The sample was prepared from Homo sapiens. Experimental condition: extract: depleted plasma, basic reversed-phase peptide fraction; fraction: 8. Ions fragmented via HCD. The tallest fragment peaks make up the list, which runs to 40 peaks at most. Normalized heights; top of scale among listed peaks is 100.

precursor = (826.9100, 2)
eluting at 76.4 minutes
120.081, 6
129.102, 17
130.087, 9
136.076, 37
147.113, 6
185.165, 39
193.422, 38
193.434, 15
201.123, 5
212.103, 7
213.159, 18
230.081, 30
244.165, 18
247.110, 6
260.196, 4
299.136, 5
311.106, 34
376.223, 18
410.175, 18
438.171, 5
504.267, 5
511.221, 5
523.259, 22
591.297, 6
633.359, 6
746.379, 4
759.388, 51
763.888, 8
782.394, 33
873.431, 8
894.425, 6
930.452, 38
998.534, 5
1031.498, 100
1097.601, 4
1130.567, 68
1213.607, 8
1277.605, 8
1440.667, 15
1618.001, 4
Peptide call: LVYM[Oxidation]VTGNPASDEIK (prob. 0.99)
Elemental formula: C72H117N17O25S | Error: -4.4 ppm | Cleavages seen: 11 of 14 | From protein: von Willebrand factor (VWF, P04275) | Residues: 1603-1617 | Species: Homo sapiens | Measured neutral mass: 1651.805 Da | Order not fixed by the main ion series: L1-V2, P9-A10, D12-E13
Explained peaks:
1031.50,y10
1130.57,y11
759.39,y7
185.17,a2
930.45,y9
136.08,immonium Y
311.11,internal YM[Oxidation]
523.26,b4
410.18,internal VYM[Oxidation]
376.22,b3
213.16,b2
129.10,y1-H2O
1440.67,y13
130.09,y1-NH3
1213.61,y12-CH4SO
873.43,y8
1277.61,y12
212.10,internal NP
147.11,y1
591.30,y5
247.11,internal M[Oxidation]V
998.53,b10-CH4SO
504.27,y4
511.22,internal YM[Oxidation]VT
201.12,internal VT
260.20,y2